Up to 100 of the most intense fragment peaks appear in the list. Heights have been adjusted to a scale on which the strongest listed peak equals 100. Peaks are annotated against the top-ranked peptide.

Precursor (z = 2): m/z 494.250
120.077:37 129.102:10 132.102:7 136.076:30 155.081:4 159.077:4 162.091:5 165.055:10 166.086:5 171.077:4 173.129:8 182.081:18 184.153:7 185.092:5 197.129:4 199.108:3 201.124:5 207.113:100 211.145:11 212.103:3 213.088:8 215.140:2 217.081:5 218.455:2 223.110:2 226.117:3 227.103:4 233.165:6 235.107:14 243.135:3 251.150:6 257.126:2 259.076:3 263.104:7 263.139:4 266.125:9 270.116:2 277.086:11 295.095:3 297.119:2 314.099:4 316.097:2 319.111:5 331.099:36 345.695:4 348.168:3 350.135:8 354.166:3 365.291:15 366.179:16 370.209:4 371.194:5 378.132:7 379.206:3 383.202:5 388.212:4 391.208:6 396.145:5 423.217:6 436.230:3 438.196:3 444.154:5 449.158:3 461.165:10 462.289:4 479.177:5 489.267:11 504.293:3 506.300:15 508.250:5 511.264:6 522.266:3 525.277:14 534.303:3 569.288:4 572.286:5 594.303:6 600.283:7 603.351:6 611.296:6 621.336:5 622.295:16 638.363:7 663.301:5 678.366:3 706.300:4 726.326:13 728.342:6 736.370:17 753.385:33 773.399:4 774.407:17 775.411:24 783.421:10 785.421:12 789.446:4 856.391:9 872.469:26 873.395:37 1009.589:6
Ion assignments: {"132.102": "y1", "388.212": "y3", "525.277": "y4", "263.139": "y4 2+", "638.363": "y5", "753.385": "y6", "235.107": "b2", "350.135": "b3", "600.283": "b5", "728.342": "b6", "856.391": "b7", "243.135": "y2-NH3", "370.209": "y3-H2O", "371.194": "y3-NH3", "508.250": "y4-NH3", "621.336": "y5-NH3", "736.370": "y6-NH3", "207.113": "a2", "572.286": "a5", "366.179": "internal DLH", "379.206": "internal LHQ"}
Candidate peptides:
1) SFDLHQQL - very high
PTMs: none
Bond coverage: 6 of 7
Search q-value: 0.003

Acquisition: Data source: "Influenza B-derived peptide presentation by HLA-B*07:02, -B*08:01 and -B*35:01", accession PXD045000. Organism: Homo sapiens. Sample details: strain: C1R.B*35:01; material: B-lymphoblastoid cells; genotype: transfected with HLA-B*35:01; treatment: uninfected; extract: HLA class I peptides immunopurified with W6/32 antibody; fraction: pool 7. Enzyme field: none; sample not digested. Source instrument: Q Exactive.